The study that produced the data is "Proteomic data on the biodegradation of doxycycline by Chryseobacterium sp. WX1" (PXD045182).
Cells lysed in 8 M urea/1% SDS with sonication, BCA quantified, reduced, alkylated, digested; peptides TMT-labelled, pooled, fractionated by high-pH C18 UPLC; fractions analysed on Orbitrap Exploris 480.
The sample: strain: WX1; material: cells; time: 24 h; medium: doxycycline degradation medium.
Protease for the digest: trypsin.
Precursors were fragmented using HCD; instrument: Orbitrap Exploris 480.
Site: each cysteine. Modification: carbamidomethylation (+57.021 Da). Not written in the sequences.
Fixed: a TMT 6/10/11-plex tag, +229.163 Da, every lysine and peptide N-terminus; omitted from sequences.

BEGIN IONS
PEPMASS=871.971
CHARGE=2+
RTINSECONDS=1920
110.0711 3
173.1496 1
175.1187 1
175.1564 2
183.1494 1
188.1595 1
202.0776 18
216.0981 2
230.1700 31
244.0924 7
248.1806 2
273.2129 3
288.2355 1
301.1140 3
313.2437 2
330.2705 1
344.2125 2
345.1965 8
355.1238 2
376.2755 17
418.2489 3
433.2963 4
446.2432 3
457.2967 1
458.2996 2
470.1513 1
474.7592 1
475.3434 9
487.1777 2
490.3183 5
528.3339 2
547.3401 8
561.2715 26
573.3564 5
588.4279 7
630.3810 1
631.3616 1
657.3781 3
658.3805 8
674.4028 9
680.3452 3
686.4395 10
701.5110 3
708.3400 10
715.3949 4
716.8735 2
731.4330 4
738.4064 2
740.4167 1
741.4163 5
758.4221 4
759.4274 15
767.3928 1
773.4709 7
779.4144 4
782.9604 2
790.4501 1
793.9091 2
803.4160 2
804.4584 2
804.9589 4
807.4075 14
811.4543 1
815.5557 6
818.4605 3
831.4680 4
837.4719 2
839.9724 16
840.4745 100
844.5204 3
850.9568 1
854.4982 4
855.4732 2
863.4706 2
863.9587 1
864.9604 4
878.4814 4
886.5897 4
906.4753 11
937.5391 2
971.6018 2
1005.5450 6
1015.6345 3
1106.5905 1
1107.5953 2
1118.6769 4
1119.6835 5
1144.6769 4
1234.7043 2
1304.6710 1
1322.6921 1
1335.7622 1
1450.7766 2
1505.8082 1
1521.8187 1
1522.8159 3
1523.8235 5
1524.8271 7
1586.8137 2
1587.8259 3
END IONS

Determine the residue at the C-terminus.
It is lysine (K).

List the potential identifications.
DTDFVVVTM(ox)NK, high

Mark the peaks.
- 376.2755: y1+
- 490.3183: y2+
- 738.4064: y4+
- 837.4719: y5+
- 345.1965: b1+
- 446.2432: b2+
- 561.2715: b3+
- 708.3400: b4+
- 807.4075: b5+
- 906.4753: b6+
- 1005.5450: b7+
- 1106.5905: b8+
- 573.3564: y3-CH4SO+
- 674.4028: y4-CH4SO+
- 773.4709: y5-CH4SO+
- 971.6018: y7-CH4SO+
- 1118.6769: y8-CH4SO+
- 418.2489: a2+
- 680.3452: a4+
- 779.4144: a5+
- 878.4814: a6+
- 839.9724: prec-CH4SO++
- 230.1700: cleaved tag